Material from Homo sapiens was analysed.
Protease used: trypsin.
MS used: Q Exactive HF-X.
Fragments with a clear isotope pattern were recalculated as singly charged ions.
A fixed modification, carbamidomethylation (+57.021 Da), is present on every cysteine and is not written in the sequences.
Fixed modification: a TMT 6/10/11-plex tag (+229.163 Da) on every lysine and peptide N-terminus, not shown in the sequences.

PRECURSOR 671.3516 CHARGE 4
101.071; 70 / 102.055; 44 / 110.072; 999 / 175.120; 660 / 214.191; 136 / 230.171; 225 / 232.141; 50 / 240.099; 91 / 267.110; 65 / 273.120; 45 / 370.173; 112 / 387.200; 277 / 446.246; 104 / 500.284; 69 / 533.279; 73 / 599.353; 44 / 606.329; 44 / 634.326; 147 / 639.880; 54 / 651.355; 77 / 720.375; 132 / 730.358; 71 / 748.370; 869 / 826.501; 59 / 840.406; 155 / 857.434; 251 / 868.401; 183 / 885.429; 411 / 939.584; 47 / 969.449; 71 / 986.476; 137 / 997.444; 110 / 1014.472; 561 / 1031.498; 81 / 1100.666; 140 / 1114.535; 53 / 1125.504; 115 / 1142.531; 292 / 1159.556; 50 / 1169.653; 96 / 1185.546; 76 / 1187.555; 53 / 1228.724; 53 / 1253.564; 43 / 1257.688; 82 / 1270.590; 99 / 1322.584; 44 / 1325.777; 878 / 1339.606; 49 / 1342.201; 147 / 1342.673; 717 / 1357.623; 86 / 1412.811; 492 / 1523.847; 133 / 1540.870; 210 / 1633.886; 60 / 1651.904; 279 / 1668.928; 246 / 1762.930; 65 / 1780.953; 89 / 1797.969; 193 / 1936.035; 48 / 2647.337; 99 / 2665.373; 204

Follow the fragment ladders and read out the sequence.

Precursor: m/z 671.3516; charge: 4+; neutral mass: 2681.377 Da.

y series (read from the C-terminus; start 19.018, water plus a proton):
y1 175.120: +156.102 = R
y3 387.200: +212.080 = a gap, perhaps D + P
y4 500.284: +113.084 = L/I
y5 599.353: +99.069 = V
y(n) 1100.666: +501.313 = an unresolved gap
y(n) 1228.724: +128.058 = Q
y(n) 1325.777: +97.053 = P
y(n) 1412.811: +87.034 = S
y(n) 1540.870: +128.059 = Q
y(n) 1668.928: +128.058 = Q
y(n) 1797.969: +129.041 = E
Last y ion to MH+: 884.42 = an unresolved gap

Starting from a proton (1.007), the b series reads from the N-terminus:
b2 446.246: +445.239 = a gap, perhaps D + T, or E + S, after taking off the terminal +229.16
b3 533.279: +87.033 = S
b4 634.326: +101.047 = T
b5 748.370: +114.044 = N
b6 885.429: +137.059 = H
b7 1014.472: +129.043 = E
b8 1142.531: +128.059 = Q
b9 1270.590: +128.059 = Q
b10 1357.623: +87.033 = S

Result: [445.239 Da]STNHEQQSPQ[501.313 Da]VL[212.080 Da]R, incomplete where a mass is shown. Any L could be I.

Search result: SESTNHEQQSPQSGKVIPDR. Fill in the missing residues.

(tmt)-SE weighs 445.238, for the gap of 445.239.
SGK(tmt) weighs 501.311, for the gap of 501.313.
PD weighs 212.080, for the gap of 212.080.
Peptide mass: 2681.377 Da (calculated).

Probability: 99%
Fragment matches: Q immonium (101.071); E immonium (102.055); H immonium (110.072); y1 (175.120); whole tag (230.171); internal-HE (267.110); y2-NH3 (273.120); y3-NH3 (370.173); y3 (387.200); b2 (446.246); y4 (500.284); b3 (533.279); y5 (599.353); a4 (606.329); b4 (634.326); a5 (720.375); b5-H2O (730.358); b5 (748.370); internal-PQSGKV (826.501); a6 (857.434); b6-NH3 (868.401); b6 (885.429); y6-NH3 (939.584); a7 (986.476); b7-NH3 (997.444); b7 (1014.472); y8 (1100.666); a8 (1114.535); b8-NH3 (1125.504); b8 (1142.531); y9 (1228.724); b9-NH3 (1253.564); b9 (1270.590); y10 (1325.777); b10-H2O (1339.606); b10 (1357.623); y11 (1412.811); y12-NH3 (1523.847); y12 (1540.870); y13-NH3 (1651.904); y13 (1668.928); y14-NH3 (1780.953); y14 (1797.969)